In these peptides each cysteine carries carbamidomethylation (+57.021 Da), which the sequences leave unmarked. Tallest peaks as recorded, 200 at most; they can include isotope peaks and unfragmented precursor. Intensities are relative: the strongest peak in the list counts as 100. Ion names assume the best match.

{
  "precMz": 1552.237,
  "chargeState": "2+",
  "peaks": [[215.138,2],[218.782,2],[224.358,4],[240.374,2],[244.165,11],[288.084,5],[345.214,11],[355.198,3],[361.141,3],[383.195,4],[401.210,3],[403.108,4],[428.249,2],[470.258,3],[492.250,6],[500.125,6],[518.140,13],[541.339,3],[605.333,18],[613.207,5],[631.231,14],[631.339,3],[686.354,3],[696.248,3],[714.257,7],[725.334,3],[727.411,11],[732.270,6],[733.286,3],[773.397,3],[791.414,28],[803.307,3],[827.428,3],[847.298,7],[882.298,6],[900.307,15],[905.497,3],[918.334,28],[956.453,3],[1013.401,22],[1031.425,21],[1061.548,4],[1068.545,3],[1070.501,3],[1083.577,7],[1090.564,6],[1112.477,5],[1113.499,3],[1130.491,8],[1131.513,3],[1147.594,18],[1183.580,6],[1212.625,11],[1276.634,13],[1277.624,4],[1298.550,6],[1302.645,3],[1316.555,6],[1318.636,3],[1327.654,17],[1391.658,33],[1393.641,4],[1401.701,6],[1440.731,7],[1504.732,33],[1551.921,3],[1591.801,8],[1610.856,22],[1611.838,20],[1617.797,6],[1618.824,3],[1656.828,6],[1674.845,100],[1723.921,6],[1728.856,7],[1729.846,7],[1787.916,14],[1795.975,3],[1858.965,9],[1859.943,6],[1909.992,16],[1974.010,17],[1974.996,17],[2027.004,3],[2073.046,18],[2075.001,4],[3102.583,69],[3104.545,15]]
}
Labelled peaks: 244.17: y2 +PK; 345.21: y3 +T; 492.25: y4 +M[+15.9949]; 605.33: y5 +L; 791.41: y6 +W; 1090.56: y9 +GEI; 1147.59: y10 +G; 1276.63: y11 +E; 1391.66: y12 +D; 1504.73: y13 +I; 1617.80: y14 +L; 1674.85: y15 +G; 1787.92: y16 +I; 1858.97: y17 +A; 1974.01: y18 +D; 2073.05: y19 +V; 403.11: b4; 518.14: b5 +D; 631.23: b6 +L; 732.27: b7 +T; 847.30: b8 +D; 918.33: b9 +A; 1031.43: b10 +L; 1130.49: b11 +V; 1316.56: b13 +DA; 428.25: y4-CH4SO; 541.34: y5-CH4SO; 727.41: y6-CH4SO; 773.40: y6-H2O; 1212.63: y11-CH4SO; 1327.65: y12-CH4SO; 1440.73: y13-CH4SO; 1610.86: y15-CH4SO; 1656.83: y15-H2O; 1723.92: y16-CH4SO; 1909.99: y18-CH4SO; 500.13: b5-H2O; 613.21: b6-H2O; 714.26: b7-H2O; 900.31: b9-H2O; 1013.40: b10-H2O; 1112.48: b11-H2O; 1298.55: b13-H2O; 215.14: internal-LT; 288.08: internal-DDG
ID: DDDGDLTDALVDAIGLIDEGGEIWLM[+15.9949]TPK
How sure: high
Molecular formula: C134H211N31O51S
Theoretical neutral mass: 3102.4591 Da
Intensity explained: 70%
Bond coverage: 22 of 28
Neutral mass: 3102.459 Da

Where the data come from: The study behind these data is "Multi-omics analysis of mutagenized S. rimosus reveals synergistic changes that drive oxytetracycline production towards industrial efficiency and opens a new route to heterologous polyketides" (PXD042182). The origin of the sample is Streptomyces rimosus subsp. rimosus. Sample details: material: cells. The sample was digested using trypsin. For these measurements the instrument was Q Exactive HF. These are deconvoluted peaks, so an ion of higher charge, the precursor included, can appear at its 1+ m/z.